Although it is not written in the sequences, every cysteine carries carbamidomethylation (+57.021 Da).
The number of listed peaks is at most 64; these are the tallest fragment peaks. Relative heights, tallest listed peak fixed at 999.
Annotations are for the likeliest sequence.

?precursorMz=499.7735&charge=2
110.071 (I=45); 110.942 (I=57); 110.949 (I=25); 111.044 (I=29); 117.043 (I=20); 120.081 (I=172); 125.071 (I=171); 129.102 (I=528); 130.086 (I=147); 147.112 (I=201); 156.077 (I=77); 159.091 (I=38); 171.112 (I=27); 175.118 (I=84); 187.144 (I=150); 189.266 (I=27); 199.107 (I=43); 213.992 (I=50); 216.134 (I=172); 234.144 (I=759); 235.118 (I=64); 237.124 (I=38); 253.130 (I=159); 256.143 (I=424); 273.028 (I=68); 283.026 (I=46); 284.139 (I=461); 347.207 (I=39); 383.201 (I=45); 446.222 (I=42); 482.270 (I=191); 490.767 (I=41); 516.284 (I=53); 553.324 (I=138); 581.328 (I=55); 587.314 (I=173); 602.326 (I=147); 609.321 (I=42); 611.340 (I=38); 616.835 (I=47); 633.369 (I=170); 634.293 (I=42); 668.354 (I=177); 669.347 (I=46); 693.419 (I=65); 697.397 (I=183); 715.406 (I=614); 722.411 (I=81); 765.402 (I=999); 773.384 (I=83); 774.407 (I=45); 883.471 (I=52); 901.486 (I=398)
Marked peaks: 147.112 -> y1+; 234.144 -> y2+; 446.222 -> y4+; 602.326 -> y5+; 715.406 -> y6+; 901.486 -> y7+; 284.139 -> b2+; 553.324 -> b4+; 765.402 -> b6+; 383.201 -> b6++; 129.102 -> y1-H2O+; 130.086 -> y1-NH3+; 216.134 -> y2-H2O+; 697.397 -> y6-H2O+; 883.471 -> y7-H2O+; 256.143 -> a2+; 490.767 -> precursor-H2O++; 482.270 -> IRPD internal; 159.091 -> immonium W
Leading candidate: PWIRPDSK (confidence 75%) / PWLRPDSK (confidence 25%)
These differ only by I and L, which have the same mass.
Neutral mass: 997.532 Da

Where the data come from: The sample is from Homo sapiens. Fragmented using HCD.